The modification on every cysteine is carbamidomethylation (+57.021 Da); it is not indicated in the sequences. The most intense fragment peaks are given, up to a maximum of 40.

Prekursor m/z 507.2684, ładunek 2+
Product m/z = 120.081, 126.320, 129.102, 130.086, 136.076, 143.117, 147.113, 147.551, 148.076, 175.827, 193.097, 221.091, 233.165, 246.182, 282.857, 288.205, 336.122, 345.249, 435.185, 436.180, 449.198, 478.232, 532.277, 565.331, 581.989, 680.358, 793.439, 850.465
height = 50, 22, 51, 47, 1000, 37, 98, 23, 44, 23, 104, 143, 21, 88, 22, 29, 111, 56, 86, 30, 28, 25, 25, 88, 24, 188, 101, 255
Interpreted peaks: 147.113 (y1) | 246.182 (y2) | 345.249 (y3) | 565.331 (y5) | 680.358 (y6) | 793.439 (y7) | 850.465 (y8) | 221.091 (b2) | 449.198 (b4) | 129.102 (y1-H2O) | 130.086 (y1-NH3) | 193.097 (a2) | 435.185 (int(DGYV)) | 136.076 (imm(Y))
Putative peptide: YGIDGYVVK [very high, 99%]
Modified residues: none
Monoisotopic mass: 1012.5229 Da
Mass error: -0.7 ppm
Bonds covered: 7 of 8
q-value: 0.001
Protein match: Cytochrome bd-I ubiquinol oxidase subunit 2 (cydB, P0ABK4)
Protein positions: 224-232
Neutral mass: 1012.522 Da
Order not fixed by the main ion series: G5-Y6

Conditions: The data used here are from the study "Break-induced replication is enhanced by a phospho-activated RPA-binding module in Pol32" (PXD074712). Organisms in this study: Escherichia coli and Saccharomyces cerevisiae. The sample: material: recombinant Trx-Pol32 RBM (aa 248-264) fusion protein expressed in E. coli; treatment: in vitro kinase reaction with TAP-tagged Cdc7. Digestion was done with trypsin. Instrument = Orbitrap Exploris 480; fragmentation = HCD.